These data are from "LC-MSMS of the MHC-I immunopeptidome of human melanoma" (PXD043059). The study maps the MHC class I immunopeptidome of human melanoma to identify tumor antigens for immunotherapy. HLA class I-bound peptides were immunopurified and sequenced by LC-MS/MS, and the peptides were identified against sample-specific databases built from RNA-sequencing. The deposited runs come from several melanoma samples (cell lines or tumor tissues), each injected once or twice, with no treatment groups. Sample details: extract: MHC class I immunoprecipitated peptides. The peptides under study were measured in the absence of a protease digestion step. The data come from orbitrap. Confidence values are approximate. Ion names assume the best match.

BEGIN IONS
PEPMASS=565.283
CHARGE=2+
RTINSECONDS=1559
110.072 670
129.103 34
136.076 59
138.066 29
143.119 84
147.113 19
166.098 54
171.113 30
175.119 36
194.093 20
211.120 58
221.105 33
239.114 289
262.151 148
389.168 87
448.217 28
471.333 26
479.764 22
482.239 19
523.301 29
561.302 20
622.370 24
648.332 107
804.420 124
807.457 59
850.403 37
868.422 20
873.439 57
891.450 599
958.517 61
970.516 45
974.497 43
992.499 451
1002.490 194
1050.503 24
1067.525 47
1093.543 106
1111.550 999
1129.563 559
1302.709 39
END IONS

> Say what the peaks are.
110.07,imm(H)
143.12,int(LG-CO)
171.11,int(LG)
175.12,y1
211.12,a2
221.11,b2-H2O
239.11,b2
262.15,y2
448.22,y4
482.24,b5
561.30,y5
648.33,y6
804.42,y8
850.40,b9-H2O
868.42,b9
873.44,y9-H2O
891.45,y9
974.50,y10-H2O
992.50,y10
1129.56,precursor

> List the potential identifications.
HTSGVSLGESR (confident, 99%)

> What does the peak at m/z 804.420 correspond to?
Peak m/z 804.420 -> y8: the last 8 residues (GVSLGESR), charge 1+.

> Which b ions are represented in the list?
b2, b5 and b9.